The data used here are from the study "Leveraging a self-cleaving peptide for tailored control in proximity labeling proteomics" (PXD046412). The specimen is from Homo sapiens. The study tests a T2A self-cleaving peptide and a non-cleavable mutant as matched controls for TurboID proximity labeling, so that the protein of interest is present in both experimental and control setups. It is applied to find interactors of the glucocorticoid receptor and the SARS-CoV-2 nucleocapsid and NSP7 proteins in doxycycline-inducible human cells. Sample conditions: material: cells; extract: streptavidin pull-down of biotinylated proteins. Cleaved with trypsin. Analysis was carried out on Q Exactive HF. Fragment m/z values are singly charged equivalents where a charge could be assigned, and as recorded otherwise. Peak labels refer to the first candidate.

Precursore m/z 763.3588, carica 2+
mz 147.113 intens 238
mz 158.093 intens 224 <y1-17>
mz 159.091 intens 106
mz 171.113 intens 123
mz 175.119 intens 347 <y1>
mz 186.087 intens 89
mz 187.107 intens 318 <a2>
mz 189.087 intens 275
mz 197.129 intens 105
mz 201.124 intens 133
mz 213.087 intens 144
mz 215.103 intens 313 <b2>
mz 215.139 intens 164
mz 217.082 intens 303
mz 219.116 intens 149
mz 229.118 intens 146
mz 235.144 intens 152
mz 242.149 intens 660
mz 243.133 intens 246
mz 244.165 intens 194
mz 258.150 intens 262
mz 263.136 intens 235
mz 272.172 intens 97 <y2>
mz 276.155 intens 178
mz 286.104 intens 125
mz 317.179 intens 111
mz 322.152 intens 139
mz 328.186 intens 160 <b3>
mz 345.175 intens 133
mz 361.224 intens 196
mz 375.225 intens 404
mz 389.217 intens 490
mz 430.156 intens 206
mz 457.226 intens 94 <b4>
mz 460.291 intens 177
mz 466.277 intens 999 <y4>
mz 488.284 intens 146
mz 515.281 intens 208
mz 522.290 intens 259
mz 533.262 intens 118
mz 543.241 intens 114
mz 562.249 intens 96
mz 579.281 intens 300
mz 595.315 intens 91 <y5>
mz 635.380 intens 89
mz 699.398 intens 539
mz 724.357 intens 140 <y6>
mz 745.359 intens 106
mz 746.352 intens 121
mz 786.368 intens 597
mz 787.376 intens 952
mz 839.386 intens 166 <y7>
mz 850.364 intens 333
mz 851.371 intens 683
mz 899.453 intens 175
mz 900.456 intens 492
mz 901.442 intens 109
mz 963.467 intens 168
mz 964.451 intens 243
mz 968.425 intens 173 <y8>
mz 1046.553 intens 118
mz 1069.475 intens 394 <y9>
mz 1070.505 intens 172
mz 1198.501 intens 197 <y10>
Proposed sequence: DVLETEDEEPPPR
Confidence: 90%
Alternatives: none found
PTMs: none | Molecular formula: C64H100N16O27 | Precursor error: +5.7 ppm | Backbone bonds with an ion: 10 of 12 | Source protein: Cip1-interacting zinc finger protein (CIZ1, Q9ULV3) | Residues: 641-653 | Species: Homo sapiens